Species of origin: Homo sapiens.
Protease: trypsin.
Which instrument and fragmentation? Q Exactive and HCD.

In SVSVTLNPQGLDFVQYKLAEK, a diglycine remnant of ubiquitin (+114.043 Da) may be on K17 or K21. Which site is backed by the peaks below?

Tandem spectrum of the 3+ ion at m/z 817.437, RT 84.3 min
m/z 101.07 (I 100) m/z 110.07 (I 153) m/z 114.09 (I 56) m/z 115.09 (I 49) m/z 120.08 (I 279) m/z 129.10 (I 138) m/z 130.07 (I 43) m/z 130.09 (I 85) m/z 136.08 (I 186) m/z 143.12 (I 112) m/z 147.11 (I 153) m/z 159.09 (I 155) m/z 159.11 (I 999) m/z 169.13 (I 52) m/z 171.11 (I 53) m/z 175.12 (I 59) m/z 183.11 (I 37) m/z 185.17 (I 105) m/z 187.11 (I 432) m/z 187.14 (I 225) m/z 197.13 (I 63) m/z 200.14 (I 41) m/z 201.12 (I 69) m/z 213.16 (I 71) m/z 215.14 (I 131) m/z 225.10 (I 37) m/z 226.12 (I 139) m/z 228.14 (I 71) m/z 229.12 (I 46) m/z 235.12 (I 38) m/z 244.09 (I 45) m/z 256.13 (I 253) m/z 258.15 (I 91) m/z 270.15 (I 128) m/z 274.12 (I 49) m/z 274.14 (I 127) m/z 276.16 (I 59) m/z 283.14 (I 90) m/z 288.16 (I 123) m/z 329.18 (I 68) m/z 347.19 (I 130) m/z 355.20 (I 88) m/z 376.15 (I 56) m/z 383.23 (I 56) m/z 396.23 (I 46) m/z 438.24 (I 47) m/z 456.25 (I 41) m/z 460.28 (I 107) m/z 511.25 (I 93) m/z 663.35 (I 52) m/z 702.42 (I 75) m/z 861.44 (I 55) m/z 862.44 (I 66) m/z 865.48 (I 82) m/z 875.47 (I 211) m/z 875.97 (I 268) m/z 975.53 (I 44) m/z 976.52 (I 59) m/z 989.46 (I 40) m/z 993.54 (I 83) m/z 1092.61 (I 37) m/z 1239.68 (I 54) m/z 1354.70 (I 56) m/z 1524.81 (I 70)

y1 at 147.11, y3 at 347.19 and y4 at 460.28 can be matched with the modification on K17, but not with it on K21. SVSVTLNPQGLDFVQYK(gg)LAEK, with K17 as the site.

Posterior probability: 99%
Assignments: {"101.07": "immonium Q", "120.08": "immonium F", "129.10": "y1-H2O", "130.09": "y1-NH3", "136.08": "immonium Y", "143.12": "internal-GL-CO", "147.11": "y1", "159.11": "a2", "171.11": "internal-GL", "183.11": "internal-VT-H2O", "187.11": "b2", "187.14": "internal-TL-CO", "197.13": "internal-TL-H2O", "200.14": "internal-LN-CO", "201.12": "internal-VT", "215.14": "internal-TL", "226.12": "internal-PQ", "228.14": "internal-LN", "229.12": "internal-LD", "256.13": "b3-H2O", "258.15": "y2-H2O", "270.15": "internal-SVT-H2O", "274.14": "b3", "276.16": "y2", "283.14": "internal-PQG", "288.16": "internal-SVT", "329.18": "y3-H2O", "347.19": "y3", "355.20": "b4-H2O", "396.23": "internal-PQGL", "456.25": "b5-H2O", "460.28": "y4", "511.25": "internal-PQGLD", "702.42": "y5", "865.48": "y6", "875.47": "y14²⁺", "875.97": "y14²⁺+i", "975.53": "y7-H2O", "993.54": "y7", "1092.61": "y8", "1239.68": "y9", "1354.70": "y10", "1524.81": "y12"}